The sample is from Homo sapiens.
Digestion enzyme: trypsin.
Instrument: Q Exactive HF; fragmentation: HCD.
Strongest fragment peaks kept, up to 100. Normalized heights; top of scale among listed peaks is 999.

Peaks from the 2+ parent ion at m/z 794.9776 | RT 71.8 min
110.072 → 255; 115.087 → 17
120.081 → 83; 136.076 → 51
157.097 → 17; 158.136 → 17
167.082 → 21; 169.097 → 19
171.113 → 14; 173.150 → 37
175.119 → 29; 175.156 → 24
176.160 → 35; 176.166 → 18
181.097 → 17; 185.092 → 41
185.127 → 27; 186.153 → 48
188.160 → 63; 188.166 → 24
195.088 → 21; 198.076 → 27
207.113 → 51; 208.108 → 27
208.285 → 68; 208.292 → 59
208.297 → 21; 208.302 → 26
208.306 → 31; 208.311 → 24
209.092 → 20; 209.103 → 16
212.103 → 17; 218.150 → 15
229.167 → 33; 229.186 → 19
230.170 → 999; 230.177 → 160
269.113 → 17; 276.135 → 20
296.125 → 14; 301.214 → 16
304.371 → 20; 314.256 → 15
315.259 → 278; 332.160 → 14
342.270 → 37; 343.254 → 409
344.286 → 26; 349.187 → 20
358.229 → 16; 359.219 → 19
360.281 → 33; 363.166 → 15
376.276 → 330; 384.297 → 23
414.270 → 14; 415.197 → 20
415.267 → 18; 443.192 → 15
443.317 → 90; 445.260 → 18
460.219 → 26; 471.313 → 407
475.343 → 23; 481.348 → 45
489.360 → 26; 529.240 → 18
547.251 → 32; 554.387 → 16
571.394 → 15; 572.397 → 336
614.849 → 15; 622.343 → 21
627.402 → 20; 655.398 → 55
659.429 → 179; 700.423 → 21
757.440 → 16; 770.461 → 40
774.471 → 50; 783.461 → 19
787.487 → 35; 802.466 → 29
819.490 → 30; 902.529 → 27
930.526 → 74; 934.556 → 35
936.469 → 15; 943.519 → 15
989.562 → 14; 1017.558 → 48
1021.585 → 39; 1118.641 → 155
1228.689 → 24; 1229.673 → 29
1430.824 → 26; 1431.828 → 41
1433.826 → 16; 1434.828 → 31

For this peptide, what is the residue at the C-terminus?
It is lysine (K).

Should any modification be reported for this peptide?
Yes. Modification entry: a TMT 6/10/11-plex tag on the N-terminus and a TMT 6/10/11-plex tag on K10.

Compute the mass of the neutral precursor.
1587.941 Da, where the mass equals 2 times (m/z − 1.00728).

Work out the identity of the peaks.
[(376.276, "y1 +K(+229.16)"), (475.343, "y2 +V"), (572.397, "y3 +P"), (659.429, "y4 +S"), (787.487, "y5 +Q"), (934.556, "y6 +F"), (1021.585, "y7 +S"), (1118.641, "y8 +P"), (343.254, "b1 +(+229.16)-I"), (471.313, "b2 +Q"), (655.398, "b4 +PS"), (802.466, "b5 +F"), (930.526, "b6 +Q"), (1017.558, "b7 +S"), (554.387, "y3-H2O"), (770.461, "y5-NH3"), (1228.689, "y9-H2O"), (1229.673, "y9-NH3"), (614.849, "y9-H2O^2+"), (315.259, "a1"), (443.317, "a2"), (627.402, "a4"), (774.471, "a5"), (902.529, "a6"), (989.562, "a7"), (157.097, "internal PS-CO"), (167.082, "internal PS-H2O"), (185.092, "internal PS"), (276.135, "internal FQ"), (332.160, "internal PSF"), (363.166, "internal SFQ"), (460.219, "internal QPSF"), (547.251, "internal PSFQS"), (120.081, "Imm-F"), (230.170, "tag ion")]

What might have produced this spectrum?
#1 (+229.16)-IQPSFQSPVK(+229.16)	99%

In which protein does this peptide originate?
PX domain-containing protein 1 (PXDC1, Q5TGL8), residues 144 to 153.

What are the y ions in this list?
y1, y2, y3, y4, y5, y6, y7 and y8.

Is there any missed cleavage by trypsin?
Zero.

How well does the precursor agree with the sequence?
That is an error of +1.0 ppm, since the calculated m/z is 794.9768.